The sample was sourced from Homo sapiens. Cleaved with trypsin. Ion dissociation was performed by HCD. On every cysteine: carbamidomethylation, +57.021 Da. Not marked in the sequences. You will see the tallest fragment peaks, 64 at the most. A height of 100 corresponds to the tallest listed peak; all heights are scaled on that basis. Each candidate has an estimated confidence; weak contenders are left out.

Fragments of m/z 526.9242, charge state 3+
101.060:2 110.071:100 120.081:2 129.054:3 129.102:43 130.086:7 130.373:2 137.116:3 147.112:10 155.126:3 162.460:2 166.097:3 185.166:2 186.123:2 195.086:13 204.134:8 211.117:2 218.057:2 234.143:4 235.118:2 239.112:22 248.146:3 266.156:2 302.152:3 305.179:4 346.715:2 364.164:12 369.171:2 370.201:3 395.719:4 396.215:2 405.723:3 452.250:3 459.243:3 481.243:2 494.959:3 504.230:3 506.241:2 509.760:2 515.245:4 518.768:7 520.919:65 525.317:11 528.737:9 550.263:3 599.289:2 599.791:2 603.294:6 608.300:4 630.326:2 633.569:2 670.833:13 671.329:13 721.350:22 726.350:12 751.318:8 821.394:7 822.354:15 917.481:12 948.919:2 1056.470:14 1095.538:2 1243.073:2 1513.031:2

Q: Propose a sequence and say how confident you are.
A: HTGVKPHACQVCGK (confidence 0.99)

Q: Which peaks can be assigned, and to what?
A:
* 110.071 = immonium H
* 129.102 = y1-H2O
* 130.086 = y1-NH3
* 147.112 = y1
* 186.123 = y2-H2O
* 204.134 = y2
* 211.117 = a2
* 218.057 = int. CG
* 235.118 = int. PH
* 239.112 = b2
* 364.164 = y3
* 370.201 = b7-H2O(2+)
* 405.723 = b8-H2O(2+)
* 520.919 = parent-H2O(3+)
* 528.737 = y9(2+)
* 550.263 = b10-NH3(2+)
* 599.289 = b11-H2O(2+)
* 599.791 = b11-NH3(2+)
* 608.300 = b11(2+)
* 670.833 = y12(2+)
* 671.329 = y12(2+) 13C
* 721.350 = y13(2+)
* 751.318 = y6
* 822.354 = y7
* 1056.470 = y9
Further peaks fit a co-eluting peptide: HGATHVFASK, 2+, precursor 527.77. Ions: b2 195.086, y2 234.143, y3 305.179, y4 452.250, b5 504.230, b6 603.294, y9 917.481